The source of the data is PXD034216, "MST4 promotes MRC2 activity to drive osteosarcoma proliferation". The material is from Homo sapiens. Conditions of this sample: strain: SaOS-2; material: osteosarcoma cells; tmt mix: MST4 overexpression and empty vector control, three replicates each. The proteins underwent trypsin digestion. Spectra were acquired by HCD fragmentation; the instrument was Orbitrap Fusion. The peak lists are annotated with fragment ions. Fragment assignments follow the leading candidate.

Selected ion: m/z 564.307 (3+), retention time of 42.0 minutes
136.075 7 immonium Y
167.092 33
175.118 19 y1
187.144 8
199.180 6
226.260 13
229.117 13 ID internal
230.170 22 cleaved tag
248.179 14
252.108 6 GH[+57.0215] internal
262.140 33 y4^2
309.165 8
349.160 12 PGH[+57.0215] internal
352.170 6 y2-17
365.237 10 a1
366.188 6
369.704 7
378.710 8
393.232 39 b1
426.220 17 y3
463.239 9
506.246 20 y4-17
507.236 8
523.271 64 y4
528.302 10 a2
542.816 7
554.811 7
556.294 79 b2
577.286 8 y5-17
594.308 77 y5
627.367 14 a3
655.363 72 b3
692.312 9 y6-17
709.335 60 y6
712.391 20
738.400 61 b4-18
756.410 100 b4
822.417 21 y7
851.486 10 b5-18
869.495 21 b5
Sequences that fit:
- [+229.1629]-YYVTIIDAPGH[+57.0215]R	favoured
Observed mass: 1689.899 Da